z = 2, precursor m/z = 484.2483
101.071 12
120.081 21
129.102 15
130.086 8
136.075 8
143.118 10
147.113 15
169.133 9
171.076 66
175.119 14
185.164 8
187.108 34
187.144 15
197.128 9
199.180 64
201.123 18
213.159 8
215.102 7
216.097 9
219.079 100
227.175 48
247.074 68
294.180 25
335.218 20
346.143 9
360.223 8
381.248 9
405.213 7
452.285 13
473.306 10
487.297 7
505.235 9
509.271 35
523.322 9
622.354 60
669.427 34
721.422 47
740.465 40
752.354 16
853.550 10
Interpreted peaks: Q immonium (101.07); F immonium (120.08); y1-H2O (129.10); y1-NH3 (130.09); y1 (147.11); internal-VL-CO (185.16); internal-LS (201.12); internal-VL (213.16); internal-SQ (216.10); a2 (219.08); b2 (247.07); y2 (294.18); b3 (346.14); y3-NH3 (405.21); y4 (509.27); y5 (622.35); y6 (721.42)
Peptide matches: {"DMVLSQFK": 0.99}
Mods: none
Calculated mass: 966.4845 Da
Error: -2.5 ppm
Backbone bonds with an ion: 5 of 7
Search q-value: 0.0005
Residues the ladder does not order: D1-M2, S5-Q6

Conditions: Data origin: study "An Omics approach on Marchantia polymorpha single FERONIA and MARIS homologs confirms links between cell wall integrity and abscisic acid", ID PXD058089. Taxon: Marchantia polymorpha. Proteins were cut into peptides with trypsin. Run on Q Exactive Plus, fragmented with HCD.